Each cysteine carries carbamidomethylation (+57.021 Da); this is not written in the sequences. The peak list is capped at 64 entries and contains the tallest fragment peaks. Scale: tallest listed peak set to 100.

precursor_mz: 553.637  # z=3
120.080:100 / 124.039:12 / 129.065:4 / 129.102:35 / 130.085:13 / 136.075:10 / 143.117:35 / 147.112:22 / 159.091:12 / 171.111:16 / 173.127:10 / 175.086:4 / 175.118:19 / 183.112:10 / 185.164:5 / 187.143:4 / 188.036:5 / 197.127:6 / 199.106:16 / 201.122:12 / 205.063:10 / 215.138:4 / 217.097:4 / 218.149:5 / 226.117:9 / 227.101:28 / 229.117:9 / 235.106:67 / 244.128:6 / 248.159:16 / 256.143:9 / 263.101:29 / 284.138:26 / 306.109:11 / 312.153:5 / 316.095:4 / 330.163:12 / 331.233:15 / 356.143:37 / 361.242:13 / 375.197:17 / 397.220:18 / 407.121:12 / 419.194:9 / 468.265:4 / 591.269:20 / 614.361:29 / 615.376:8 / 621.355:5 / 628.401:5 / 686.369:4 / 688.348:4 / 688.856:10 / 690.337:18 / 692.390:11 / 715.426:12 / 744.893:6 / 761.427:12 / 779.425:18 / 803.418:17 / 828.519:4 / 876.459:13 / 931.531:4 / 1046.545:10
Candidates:
1. AVIDTIDKLVTDAER	0.99
Modifications: none
Elemental formula: C71H123N19O26
Calculated monoisotopic mass: 1657.8887 Da
Cleavages seen: 8 of 14
Taxon: Phaeocystis antarctica
Measured neutral mass: 1657.889 Da
Order not fixed by the main ion series: A1-V2, D4-I6, D7-K8, T11-D12, A13-E14
Peak labels:
120.080:100 = unassigned / 124.039:12 = unassigned / 129.065:4 = unassigned / 129.102:35 = unassigned / 130.085:13 = unassigned / 136.075:10 = unassigned / 143.117:35 = a2 / 147.112:22 = unassigned / 159.091:12 = unassigned / 171.111:16 = b2 / 173.127:10 = unassigned / 175.086:4 = unassigned / 175.118:19 = y1 / 183.112:10 = unassigned / 185.164:5 = unassigned / 187.143:4 = unassigned / 188.036:5 = unassigned / 197.127:6 = unassigned / 199.106:16 = unassigned / 201.122:12 = unassigned / 205.063:10 = unassigned / 215.138:4 = unassigned / 217.097:4 = unassigned / 218.149:5 = unassigned / 226.117:9 = unassigned / 227.101:28 = unassigned / 229.117:9 = unassigned / 235.106:67 = unassigned / 244.128:6 = unassigned / 248.159:16 = unassigned / 256.143:9 = unassigned / 263.101:29 = unassigned / 284.138:26 = unassigned / 306.109:11 = unassigned / 312.153:5 = unassigned / 316.095:4 = unassigned / 330.163:12 = unassigned / 331.233:15 = unassigned / 356.143:37 = unassigned / 361.242:13 = unassigned / 375.197:17 = y3 / 397.220:18 = unassigned / 407.121:12 = unassigned / 419.194:9 = unassigned / 468.265:4 = unassigned / 591.269:20 = y5 / 614.361:29 = unassigned / 615.376:8 = unassigned / 621.355:5 = unassigned / 628.401:5 = unassigned / 686.369:4 = unassigned / 688.348:4 = y12++ / 688.856:10 = unassigned / 690.337:18 = y6 / 692.390:11 = unassigned / 715.426:12 = unassigned / 744.893:6 = y13++ / 761.427:12 = unassigned / 779.425:18 = unassigned / 803.418:17 = y7 / 828.519:4 = unassigned / 876.459:13 = unassigned / 931.531:4 = unassigned / 1046.545:10 = y9

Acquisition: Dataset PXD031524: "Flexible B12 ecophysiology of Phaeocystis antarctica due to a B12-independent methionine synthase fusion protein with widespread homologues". This sample is of Phaeocystis antarctica origin. The study examines how the Antarctic haptophyte Phaeocystis antarctica responds to a matrix of iron and vitamin B12 conditions, testing whether it requires B12. Cultures were analysed by label-free shotgun proteomics with proteogenomics, which detected a B12-independent methionine synthase fusion protein (MetE-fusion). The digesting enzyme was trypsin. Mass spectrometer used: Q Exactive.